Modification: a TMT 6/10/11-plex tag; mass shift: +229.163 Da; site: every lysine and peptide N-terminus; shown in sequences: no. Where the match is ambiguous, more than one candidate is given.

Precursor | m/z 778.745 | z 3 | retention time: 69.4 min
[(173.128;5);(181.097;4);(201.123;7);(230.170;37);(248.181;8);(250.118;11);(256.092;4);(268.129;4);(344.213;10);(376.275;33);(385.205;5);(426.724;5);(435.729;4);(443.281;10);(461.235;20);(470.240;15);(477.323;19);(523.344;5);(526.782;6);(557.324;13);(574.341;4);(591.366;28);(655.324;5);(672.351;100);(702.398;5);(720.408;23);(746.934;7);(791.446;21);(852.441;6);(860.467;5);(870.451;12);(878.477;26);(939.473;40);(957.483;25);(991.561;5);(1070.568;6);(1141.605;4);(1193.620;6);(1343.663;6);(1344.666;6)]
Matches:
1. NVNDPTSIASDLSAENTK: 99%
Mods: only the fixed ones
Chemical formula: C92[13C]8H166N24[15N]2O37
Calculated monoisotopic mass: 2333.2116 Da
Intensity explained: 82%
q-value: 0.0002
Stretches of unproven order: P5-T6, S10-D11
Identified fragments:
[(173.128;5) [int SI-28];(181.097;4) [unassigned];(201.123;7) [int SI];(230.170;37) [tag ion];(248.181;8) [unassigned];(250.118;11) [unassigned];(256.092;4) [unassigned];(268.129;4) [unassigned];(344.213;10) [b1];(376.275;33) [y1];(385.205;5) [unassigned];(426.724;5) [unassigned];(435.729;4) [unassigned];(443.281;10) [b2];(461.235;20) [unassigned];(470.240;15) [unassigned];(477.323;19) [y2];(523.344;5) [unassigned];(526.782;6) [unassigned];(557.324;13) [b3];(574.341;4) [y3-17];(591.366;28) [y3];(655.324;5) [b4-17];(672.351;100) [b4];(702.398;5) [y4-18];(720.408;23) [y4];(746.934;7) [unassigned];(791.446;21) [y5];(852.441;6) [b6-18];(860.467;5) [y6-18];(870.451;12) [b6];(878.477;26) [y6];(939.473;40) [b7-18];(957.483;25) [b7];(991.561;5) [y7];(1070.568;6) [b8];(1141.605;4) [b9];(1193.620;6) [y9];(1343.663;6) [b11];(1344.666;6) [b11 iso1]]

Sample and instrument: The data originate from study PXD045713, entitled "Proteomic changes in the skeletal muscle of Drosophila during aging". The sample is from Drosophila melanogaster. Experimental condition: run type: fraction series; strain: w1118; material: thorax (skeletal muscle), male; mixed conditions: age 1 week and 8 weeks; fraction: 8. Peptides were generated by digestion with trypsin. For these measurements the instrument was Orbitrap Fusion and fragmentation was done by HCD.